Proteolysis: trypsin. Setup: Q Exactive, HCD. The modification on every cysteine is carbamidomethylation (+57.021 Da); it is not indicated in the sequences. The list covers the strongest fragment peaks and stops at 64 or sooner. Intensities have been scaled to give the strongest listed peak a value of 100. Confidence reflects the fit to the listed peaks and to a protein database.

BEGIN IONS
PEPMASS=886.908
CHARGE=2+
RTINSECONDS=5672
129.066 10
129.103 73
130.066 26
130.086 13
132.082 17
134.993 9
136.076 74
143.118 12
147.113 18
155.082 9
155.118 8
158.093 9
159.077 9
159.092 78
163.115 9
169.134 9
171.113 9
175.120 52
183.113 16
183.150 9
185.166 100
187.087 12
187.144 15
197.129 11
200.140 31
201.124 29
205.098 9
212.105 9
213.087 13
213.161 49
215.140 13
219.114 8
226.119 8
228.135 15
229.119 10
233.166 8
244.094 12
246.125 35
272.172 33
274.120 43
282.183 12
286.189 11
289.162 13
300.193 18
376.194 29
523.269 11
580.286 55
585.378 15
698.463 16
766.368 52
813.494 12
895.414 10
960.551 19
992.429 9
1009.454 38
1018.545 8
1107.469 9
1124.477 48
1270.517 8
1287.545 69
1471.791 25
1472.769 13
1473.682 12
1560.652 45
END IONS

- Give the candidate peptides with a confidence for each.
  VISWYDNEWGFSNR (prob. 99%)

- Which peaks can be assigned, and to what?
  136.08	imm(Y)
158.09	y1-NH3
159.09	imm(W)
175.12	y1
183.11	int IS-H2O
185.17	a2
201.12	int IS
205.10	int GF
213.16	b2
244.09	int NE
246.13	int SW-CO
274.12	int SW
282.18	b3-H2O
289.16	y2
300.19	b3
376.19	y3
523.27	y4
580.29	y5
766.37	y6
895.41	y7
992.43	y8-NH3
1009.45	y8
1107.47	y9-NH3
1124.48	y9
1270.52	y10-NH3
1287.55	y10
1560.65	y12

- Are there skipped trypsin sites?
  The peptide contains none.

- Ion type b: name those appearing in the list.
  b2 and b3.

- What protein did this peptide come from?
  Glyceraldehyde-3-phosphate dehydrogenase (Gap, Q1PZ82, Kuenenia stuttgartiensis), residues 309 to 322; it is shared, with other genes numbering 1.